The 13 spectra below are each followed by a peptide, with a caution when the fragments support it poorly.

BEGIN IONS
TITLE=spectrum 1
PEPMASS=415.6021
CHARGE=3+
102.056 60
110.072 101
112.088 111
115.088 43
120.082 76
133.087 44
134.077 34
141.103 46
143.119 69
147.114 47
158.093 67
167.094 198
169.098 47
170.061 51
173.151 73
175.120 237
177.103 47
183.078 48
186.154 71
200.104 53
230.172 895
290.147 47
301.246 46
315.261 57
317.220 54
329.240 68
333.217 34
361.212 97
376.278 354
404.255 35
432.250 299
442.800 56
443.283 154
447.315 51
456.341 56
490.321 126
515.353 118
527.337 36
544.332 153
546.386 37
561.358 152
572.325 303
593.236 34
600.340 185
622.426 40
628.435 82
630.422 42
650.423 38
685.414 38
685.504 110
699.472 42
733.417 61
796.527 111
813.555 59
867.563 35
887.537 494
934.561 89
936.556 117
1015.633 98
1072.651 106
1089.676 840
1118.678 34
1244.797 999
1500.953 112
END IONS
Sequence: (tmt)-MAPALRK(tmt) - 0.65
Ion assignments: 112.09 -> imm. R-17 | 230.17 -> tag ion | 333.22 -> a1 | 361.21 -> b1 | 376.28 -> y1 | 404.26 -> a2 | 432.25 -> b2 | 442.80 -> y6^2 | 515.35 -> y2-17 | 600.34 -> b4 | 628.44 -> y3-17 | 699.47 -> y4-17 | 796.53 -> y5-17 | 813.56 -> y5 | 867.56 -> y6-17 | 1244.80 -> precursor

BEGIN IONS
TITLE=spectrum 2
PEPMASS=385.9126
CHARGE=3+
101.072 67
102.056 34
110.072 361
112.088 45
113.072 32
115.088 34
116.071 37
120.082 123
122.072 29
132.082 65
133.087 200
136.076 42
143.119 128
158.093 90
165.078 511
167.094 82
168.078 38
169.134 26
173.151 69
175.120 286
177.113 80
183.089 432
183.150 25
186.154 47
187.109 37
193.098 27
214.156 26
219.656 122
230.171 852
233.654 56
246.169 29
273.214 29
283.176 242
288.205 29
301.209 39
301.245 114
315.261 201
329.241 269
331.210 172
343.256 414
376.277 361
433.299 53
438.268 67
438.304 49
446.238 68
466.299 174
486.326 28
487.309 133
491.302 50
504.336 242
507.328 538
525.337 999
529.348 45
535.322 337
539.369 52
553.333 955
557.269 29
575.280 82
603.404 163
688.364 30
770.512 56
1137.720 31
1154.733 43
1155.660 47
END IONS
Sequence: unknown

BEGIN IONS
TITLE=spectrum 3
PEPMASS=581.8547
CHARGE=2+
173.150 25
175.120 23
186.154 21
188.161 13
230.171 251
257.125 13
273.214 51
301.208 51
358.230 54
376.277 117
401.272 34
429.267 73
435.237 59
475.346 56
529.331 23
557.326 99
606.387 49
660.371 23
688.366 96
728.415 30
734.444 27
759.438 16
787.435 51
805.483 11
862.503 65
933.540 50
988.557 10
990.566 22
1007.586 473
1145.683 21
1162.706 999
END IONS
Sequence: (tmt)-AGAQMVK(tmt) - 0.95
Modified residues: a TMT 6/10/11-plex tag on the N-terminus and a TMT 6/10/11-plex tag on K7
Precursor mass error: +0.2 ppm
Protein: 3-methyl-2-oxobutanoate hydroxymethyltransferase (panB, Q0K762)
Ion assignments: 230.17 -> tag ion | 257.13 -> int(GAQ) | 273.21 -> a1 | 301.21 -> b1 | 358.23 -> b2 | 376.28 -> y1 | 401.27 -> a3 | 429.27 -> b3 | 475.35 -> y2 | 529.33 -> a4 | 557.33 -> b4 | 606.39 -> y3 | 660.37 -> a5 | 688.37 -> b5 | 734.44 -> y4 | 759.44 -> a6 | 787.44 -> b6 | 805.48 -> y5 | 862.50 -> y6 | 1162.71 -> precursor

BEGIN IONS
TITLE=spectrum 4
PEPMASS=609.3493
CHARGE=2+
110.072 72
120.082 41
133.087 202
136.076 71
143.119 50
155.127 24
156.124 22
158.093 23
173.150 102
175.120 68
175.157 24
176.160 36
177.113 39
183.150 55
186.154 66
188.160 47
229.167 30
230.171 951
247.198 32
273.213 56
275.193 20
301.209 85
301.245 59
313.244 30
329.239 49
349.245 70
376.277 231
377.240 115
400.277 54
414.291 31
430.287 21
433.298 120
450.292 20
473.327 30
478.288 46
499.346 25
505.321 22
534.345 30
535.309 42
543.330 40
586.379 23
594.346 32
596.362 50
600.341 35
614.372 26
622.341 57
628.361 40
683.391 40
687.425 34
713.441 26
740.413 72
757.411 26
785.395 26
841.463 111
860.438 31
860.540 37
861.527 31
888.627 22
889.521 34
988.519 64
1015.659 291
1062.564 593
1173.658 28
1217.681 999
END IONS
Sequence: (tmt)-FTGSYGK(tmt) - 0.95
Modified residues: a TMT 6/10/11-plex tag on the N-terminus and a TMT 6/10/11-plex tag on K7
Precursor mass error: -1.4 ppm
Protein: DUF4377 domain-containing protein (hslJ, Q0K7R5)
Ion assignments: 120.08 -> imm. F | 136.08 -> imm. Y | 230.17 -> tag ion | 349.25 -> a1 | 376.28 -> y1 | 377.24 -> b1 | 433.30 -> y2 | 450.29 -> a2 | 478.29 -> b2 | 535.31 -> b3 | 594.35 -> a4 | 596.36 -> y3 | 600.34 -> precursor-18^2 | 622.34 -> b4 | 683.39 -> y4 | 740.41 -> y5 | 841.46 -> y6

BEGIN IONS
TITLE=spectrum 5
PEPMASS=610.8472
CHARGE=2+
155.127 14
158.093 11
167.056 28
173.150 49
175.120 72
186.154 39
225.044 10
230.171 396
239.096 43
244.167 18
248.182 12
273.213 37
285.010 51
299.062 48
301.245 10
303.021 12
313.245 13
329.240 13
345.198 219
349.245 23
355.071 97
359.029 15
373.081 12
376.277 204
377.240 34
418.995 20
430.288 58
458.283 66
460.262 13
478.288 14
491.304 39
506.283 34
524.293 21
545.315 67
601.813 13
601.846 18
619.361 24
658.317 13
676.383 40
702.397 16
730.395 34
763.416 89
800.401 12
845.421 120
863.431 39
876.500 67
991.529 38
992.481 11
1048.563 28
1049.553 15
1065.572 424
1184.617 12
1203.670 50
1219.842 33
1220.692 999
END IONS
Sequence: (tmt)-DISGQDK(tmt) - 0.95
Modified residues: a TMT 6/10/11-plex tag on the N-terminus and a TMT 6/10/11-plex tag on K7
Precursor mass error: -1.3 ppm
Protein: Poly(3-hydroxyalkanoate) polymerase subunit PhaC (phaC, P23608)
Ion assignments: 230.17 -> tag ion | 345.20 -> b1 | 376.28 -> y1 | 430.29 -> a2 | 458.28 -> b2 | 491.30 -> y2 | 545.32 -> b3 | 601.85 -> precursor-18^2 | 619.36 -> y3 | 676.38 -> y4 | 702.40 -> a5 | 730.40 -> b5 | 763.42 -> y5 | 845.42 -> b6 | 876.50 -> y6 | 1220.69 -> precursor

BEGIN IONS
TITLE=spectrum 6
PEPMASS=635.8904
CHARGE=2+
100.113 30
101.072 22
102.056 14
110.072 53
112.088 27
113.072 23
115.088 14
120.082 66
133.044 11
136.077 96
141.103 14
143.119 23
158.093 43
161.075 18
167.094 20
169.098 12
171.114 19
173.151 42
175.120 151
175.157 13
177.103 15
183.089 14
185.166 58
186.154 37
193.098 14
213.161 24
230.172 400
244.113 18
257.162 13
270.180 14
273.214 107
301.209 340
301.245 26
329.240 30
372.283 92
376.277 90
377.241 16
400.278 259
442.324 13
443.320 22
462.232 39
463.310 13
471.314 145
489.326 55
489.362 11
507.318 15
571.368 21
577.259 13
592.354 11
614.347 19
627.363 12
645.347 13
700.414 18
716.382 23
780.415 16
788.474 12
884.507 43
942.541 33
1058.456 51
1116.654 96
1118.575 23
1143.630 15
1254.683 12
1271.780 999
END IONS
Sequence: (tmt)-VLEQQGLVR - 0.60
Ion assignments: 101.07 -> imm. Q | 102.06 -> imm. E | 112.09 -> imm. R-17 | 158.09 -> y1-17 | 175.12 -> y1 | 230.17 -> tag ion | 257.16 -> y2-17 | 301.25 -> a1 | 329.24 -> b1 | 442.32 -> b2 | 571.37 -> b3 | 700.41 -> y6 | 884.51 -> b6 | 942.54 -> y8

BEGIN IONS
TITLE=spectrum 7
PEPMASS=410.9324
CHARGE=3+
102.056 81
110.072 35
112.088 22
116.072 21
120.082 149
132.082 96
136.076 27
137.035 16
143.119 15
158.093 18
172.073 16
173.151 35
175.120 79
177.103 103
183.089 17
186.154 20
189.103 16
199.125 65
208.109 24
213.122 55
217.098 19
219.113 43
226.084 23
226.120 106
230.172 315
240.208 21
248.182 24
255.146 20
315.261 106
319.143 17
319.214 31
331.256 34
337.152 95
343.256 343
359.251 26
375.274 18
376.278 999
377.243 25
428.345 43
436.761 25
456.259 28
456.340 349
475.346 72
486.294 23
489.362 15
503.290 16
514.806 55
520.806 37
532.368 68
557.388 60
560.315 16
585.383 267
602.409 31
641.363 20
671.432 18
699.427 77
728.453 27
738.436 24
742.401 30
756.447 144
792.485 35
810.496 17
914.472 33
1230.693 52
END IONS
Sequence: (tmt)-LLENGVK(tmt) - 0.90
Modified residues: a TMT 6/10/11-plex tag on the N-terminus and a TMT 6/10/11-plex tag on K7
Precursor mass error: +0.4 ppm
Protein: ABC transporter substrate-binding protein (H16_A3688, Q0K5H6)
Ion assignments: 102.06 -> imm. E | 172.07 -> int(NG) | 230.17 -> tag ion | 315.26 -> a1 | 343.26 -> b1 | 359.25 -> y1-17 | 376.28 -> y1 | 428.35 -> a2 | 456.34 -> b2 | 475.35 -> y2 | 532.37 -> y3 | 557.39 -> a3 | 585.38 -> b3 | 671.43 -> a4 | 699.43 -> b4 | 728.45 -> a5 | 738.44 -> b5-18 | 756.45 -> b5

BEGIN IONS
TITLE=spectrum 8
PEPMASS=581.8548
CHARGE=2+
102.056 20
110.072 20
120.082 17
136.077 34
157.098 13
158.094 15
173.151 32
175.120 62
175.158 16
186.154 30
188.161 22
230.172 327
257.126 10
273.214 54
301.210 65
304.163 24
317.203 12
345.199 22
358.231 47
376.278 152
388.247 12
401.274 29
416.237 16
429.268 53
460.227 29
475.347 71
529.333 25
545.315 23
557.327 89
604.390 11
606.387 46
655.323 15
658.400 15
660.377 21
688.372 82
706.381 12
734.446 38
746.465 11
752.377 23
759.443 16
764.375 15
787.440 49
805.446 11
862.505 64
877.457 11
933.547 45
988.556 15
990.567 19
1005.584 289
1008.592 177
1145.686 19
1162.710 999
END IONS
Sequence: (tmt)-AGAQMVK(tmt) - 0.90
Modified residues: a TMT 6/10/11-plex tag on the N-terminus and a TMT 6/10/11-plex tag on K7
Precursor mass error: +0.4 ppm
Protein: 3-methyl-2-oxobutanoate hydroxymethyltransferase (panB, Q0K762)
Ion assignments: 230.17 -> tag ion | 257.13 -> int(GAQ) | 273.21 -> a1 | 301.21 -> b1 | 358.23 -> b2 | 376.28 -> y1 | 401.27 -> a3 | 429.27 -> b3 | 475.35 -> y2 | 529.33 -> a4 | 557.33 -> b4 | 606.39 -> y3 | 660.38 -> a5 | 688.37 -> b5 | 734.45 -> y4 | 759.44 -> a6 | 787.44 -> b6 | 862.51 -> y6 | 1162.71 -> precursor

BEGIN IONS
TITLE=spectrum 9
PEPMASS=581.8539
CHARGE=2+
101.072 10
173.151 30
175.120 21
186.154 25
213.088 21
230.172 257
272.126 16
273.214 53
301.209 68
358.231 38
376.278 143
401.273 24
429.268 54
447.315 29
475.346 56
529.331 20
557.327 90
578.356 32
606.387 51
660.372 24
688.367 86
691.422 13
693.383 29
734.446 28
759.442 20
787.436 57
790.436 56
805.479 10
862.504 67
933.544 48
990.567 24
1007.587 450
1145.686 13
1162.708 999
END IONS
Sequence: (tmt)-AGAQMVK(tmt) - 0.95
Modified residues: a TMT 6/10/11-plex tag on the N-terminus and a TMT 6/10/11-plex tag on K7
Precursor mass error: -1.1 ppm
Protein: 3-methyl-2-oxobutanoate hydroxymethyltransferase (panB, Q0K762)
Ion assignments: 101.07 -> imm. Q | 230.17 -> tag ion | 273.21 -> a1 | 301.21 -> b1 | 358.23 -> b2 | 376.28 -> y1 | 401.27 -> a3 | 429.27 -> b3 | 475.35 -> y2 | 529.33 -> a4 | 557.33 -> b4 | 606.39 -> y3 | 660.37 -> a5 | 688.37 -> b5 | 734.45 -> y4 | 759.44 -> a6 | 787.44 -> b6 | 805.48 -> y5 | 862.50 -> y6 | 1162.71 -> precursor

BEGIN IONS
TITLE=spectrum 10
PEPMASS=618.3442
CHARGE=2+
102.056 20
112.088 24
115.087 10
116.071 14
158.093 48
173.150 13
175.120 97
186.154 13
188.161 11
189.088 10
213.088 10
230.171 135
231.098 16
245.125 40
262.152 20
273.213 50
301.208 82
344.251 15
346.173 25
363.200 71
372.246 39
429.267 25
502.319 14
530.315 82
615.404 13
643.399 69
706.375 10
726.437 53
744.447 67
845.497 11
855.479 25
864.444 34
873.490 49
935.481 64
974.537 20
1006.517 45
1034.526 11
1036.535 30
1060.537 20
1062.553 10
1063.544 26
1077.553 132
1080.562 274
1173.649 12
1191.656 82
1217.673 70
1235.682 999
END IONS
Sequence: (tmt)-AAGTLTETSR - 0.99
Modified residues: a TMT 6/10/11-plex tag on the N-terminus
Precursor mass error: +1.5 ppm
Protein: DRBM domain-containing protein (H16_A1154, Q0KCH6)
Ion assignments: 102.06 -> imm. E | 112.09 -> imm. R-17 | 158.09 -> y1-17 | 175.12 -> y1 | 230.17 -> tag ion | 245.13 -> y2-17 | 262.15 -> y2 | 273.21 -> a1 | 301.21 -> b1 | 344.25 -> a2 | 346.17 -> y3-17 | 363.20 -> y3 | 372.25 -> b2 | 429.27 -> b3 | 502.32 -> a4 | 530.32 -> b4 | 615.40 -> a5 | 643.40 -> b5 | 706.38 -> y6 | 726.44 -> b6-18 | 744.45 -> b6 | 845.50 -> a7 | 855.48 -> b7-18 | 864.44 -> y8 | 873.49 -> b7 | 935.48 -> y9 | 974.54 -> b8 | 1235.68 -> precursor

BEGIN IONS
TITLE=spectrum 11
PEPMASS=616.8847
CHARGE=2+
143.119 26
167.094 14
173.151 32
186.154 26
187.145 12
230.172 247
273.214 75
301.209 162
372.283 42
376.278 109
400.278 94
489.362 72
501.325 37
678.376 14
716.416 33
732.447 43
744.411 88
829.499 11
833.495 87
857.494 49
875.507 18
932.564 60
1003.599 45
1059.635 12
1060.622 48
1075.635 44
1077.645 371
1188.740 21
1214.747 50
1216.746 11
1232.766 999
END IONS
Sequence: (tmt)-AVTNELK(tmt) - 0.80
Ion assignments: 230.17 -> tag ion | 273.21 -> a1 | 301.21 -> b1 | 372.28 -> a2 | 376.28 -> y1 | 400.28 -> b2 | 489.36 -> y2 | 501.33 -> b3 | 716.42 -> a5 | 732.45 -> y4 | 744.41 -> b5 | 829.50 -> a6 | 833.50 -> y5 | 857.49 -> b6 | 932.56 -> y6 | 1232.77 -> precursor

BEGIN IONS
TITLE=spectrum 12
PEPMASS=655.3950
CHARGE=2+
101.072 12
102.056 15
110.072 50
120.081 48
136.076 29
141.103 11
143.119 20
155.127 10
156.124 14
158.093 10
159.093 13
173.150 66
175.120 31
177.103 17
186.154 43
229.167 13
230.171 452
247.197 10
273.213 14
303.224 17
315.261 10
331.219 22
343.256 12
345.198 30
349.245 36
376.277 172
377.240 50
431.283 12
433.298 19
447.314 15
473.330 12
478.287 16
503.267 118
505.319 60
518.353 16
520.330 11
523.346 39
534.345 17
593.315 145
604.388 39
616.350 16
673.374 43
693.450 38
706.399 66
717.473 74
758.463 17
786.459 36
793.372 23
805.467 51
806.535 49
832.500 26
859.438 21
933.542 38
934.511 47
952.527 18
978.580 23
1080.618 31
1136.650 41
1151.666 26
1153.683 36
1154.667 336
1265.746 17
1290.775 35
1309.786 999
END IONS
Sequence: no confident match

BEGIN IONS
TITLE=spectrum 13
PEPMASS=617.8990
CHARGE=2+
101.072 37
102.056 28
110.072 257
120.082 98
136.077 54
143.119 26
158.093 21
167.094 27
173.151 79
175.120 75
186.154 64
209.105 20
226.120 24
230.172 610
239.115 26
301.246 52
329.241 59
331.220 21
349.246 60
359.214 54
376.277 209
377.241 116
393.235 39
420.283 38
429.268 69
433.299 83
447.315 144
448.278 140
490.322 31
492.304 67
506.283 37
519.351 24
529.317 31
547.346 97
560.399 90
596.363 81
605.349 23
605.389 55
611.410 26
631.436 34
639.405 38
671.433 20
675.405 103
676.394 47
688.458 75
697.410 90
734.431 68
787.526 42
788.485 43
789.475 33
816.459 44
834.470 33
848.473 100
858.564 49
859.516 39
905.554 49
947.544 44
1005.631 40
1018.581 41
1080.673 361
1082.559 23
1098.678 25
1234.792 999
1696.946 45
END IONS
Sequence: (tmt)-FAVQIAK(tmt) - 0.90 or (tmt)-FAVQLAK(tmt) - 0.05
I/L variants: identical fragment masses.
Modified residues: a TMT 6/10/11-plex tag on the N-terminus and a TMT 6/10/11-plex tag on K7
Precursor mass error: -1.3 ppm
Ion assignments (top candidate): 101.07 -> imm. Q | 120.08 -> imm. F | 230.17 -> tag ion | 349.25 -> a1 | 376.28 -> y1 | 377.24 -> b1 | 420.28 -> a2 | 447.32 -> y2 | 448.28 -> b2 | 519.35 -> a3 | 547.35 -> b3 | 560.40 -> y3 | 671.43 -> y4-17 | 675.41 -> b4 | 688.46 -> y4 | 787.53 -> y5 | 788.49 -> b5 | 858.56 -> y6 | 1234.79 -> precursor

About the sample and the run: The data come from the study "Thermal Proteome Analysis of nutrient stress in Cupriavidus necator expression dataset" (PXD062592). The sample was prepared from Cupriavidus necator H16. The study examines how Cupriavidus necator H16 responds to nitrogen limitation, which induces PHA bioplastic production. Cells were grown 48 h in minimal gluconate medium with full or limited ammonium. They were compared by expression proteomics and by TMT-labelled thermal proteome profiling of intact cells across a heat gradient. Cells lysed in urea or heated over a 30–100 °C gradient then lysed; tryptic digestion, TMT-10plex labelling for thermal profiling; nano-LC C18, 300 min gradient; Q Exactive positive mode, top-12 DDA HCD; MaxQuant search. Peptides were generated by digestion with trypsin. The instrument in this experiment was Q Exactive. The software merged each recognised isotope cluster into one peak at charge 1.